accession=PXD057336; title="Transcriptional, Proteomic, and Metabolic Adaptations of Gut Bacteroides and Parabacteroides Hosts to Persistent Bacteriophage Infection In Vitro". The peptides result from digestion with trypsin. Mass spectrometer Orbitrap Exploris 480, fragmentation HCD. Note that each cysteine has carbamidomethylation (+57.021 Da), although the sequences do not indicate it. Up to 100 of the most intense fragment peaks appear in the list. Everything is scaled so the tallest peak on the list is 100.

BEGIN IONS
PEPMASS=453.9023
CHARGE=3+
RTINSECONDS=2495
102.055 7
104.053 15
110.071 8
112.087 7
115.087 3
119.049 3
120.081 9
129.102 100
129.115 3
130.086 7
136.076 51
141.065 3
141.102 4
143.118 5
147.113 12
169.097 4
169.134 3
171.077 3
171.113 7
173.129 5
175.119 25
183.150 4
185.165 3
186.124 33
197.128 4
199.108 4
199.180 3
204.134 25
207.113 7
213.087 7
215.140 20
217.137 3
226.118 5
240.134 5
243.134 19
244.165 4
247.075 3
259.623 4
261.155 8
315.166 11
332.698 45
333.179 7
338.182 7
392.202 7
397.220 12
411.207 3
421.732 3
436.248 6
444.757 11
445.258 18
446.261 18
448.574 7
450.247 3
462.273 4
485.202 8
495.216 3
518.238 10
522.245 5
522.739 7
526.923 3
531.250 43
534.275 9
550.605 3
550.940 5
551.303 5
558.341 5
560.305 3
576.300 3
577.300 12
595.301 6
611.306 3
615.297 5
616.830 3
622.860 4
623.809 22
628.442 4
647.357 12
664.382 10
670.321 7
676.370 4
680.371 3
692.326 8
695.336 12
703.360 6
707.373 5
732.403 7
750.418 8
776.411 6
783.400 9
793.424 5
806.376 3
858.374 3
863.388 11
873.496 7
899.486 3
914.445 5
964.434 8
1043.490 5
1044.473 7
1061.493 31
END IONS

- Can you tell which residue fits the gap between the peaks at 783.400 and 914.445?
  A gap of 131.045 fits methionine (M), residue mass 131.040.

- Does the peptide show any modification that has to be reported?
  Modifications to report: none.

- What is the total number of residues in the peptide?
  The peptide has 13 residues.

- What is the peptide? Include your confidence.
  IGKPTGNDMLEGK (99%)

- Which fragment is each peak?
  102.06 → E immonium
104.05 → M immonium
129.10 → y1-H2O
130.09 → y1-NH3
141.10 → b3-H2O^2
143.12 → a2
147.11 → y1
171.11 → b2
186.12 → y2-H2O
204.13 → y2
315.17 → y3-H2O
333.18 → y3
392.20 → b8^2
446.26 → y4
485.20 → PTGND internal
522.25 → y10-H2O^2
522.74 → y10-NH3^2
531.25 → y10^2
577.30 → y5
595.30 → y11^2
615.30 → y12-NH3^2
623.81 → y12^2
692.33 → y6
783.40 → b8
806.38 → y7
863.39 → y8
914.45 → b9
964.43 → y9
1043.49 → y10-H2O
1044.47 → y10-NH3
1061.49 → y10

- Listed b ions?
  b2, b8 and b9.